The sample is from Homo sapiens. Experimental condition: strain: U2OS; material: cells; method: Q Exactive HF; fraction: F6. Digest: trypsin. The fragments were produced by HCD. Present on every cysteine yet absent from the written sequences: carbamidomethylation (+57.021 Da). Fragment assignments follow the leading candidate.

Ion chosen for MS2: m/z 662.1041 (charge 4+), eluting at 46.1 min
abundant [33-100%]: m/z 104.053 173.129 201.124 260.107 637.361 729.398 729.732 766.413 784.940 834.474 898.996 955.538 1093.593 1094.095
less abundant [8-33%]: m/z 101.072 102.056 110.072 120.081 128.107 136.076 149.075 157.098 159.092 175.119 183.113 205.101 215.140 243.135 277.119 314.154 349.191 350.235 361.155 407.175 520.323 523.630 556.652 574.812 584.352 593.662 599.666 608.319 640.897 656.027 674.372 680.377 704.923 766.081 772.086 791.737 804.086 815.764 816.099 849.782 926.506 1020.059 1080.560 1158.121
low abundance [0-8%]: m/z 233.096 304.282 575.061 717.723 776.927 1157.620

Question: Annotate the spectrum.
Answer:
- y1 +R, 175.12
- y6²⁺, 350.24
- y9²⁺ +KPD, 520.32
- y10²⁺ +Q, 584.35
- y11²⁺ +L, 640.90
- y12²⁺ +Q, 704.92
- y13²⁺ +C, 784.94
- y13³⁺, 523.63
- y14²⁺ +V, 834.47
- y14³⁺, 556.65
- y15²⁺ +E, 899.00
- y15³⁺, 599.67
- y16²⁺ +L, 955.54
- y16³⁺, 637.36
- y17²⁺ +E, 1020.06
- y17³⁺, 680.38
- y18²⁺ +F, 1093.59
- y18³⁺, 729.40
- y19²⁺ +Q, 1157.62
- y19³⁺, 772.09
- y20³⁺ +M, 815.76
- b2 +VT, 201.12
- b2-H2O, 183.11
- b3-H2O, 314.15
- a2, 173.13
- internal-VG, 157.10
- internal-TM-CO, 205.10
- internal-EL-CO, 215.14
- internal-TM, 233.10
- internal-EL, 243.14
- internal-MQ, 260.11
- internal-FE, 277.12
- internal-TMQ, 361.16
- internal-MQF, 407.18
- Imm-Q, 101.07
- Imm-E, 102.06
- Imm-M, 104.05
- Imm-F, 120.08
- y18³⁺ isotope, 729.73
- y20³⁺ isotope, 816.10
- y18²⁺ isotope, 1094.10
- y19²⁺ isotope, 1158.12

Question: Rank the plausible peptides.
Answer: VTMQFELEVCQLQKPDVVGIRR, very strong

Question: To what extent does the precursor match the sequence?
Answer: With a calculated m/z of 662.1030, the error comes to +1.7 ppm.

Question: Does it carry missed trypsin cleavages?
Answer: The enzyme failed to cut after R21, giving a count of 1.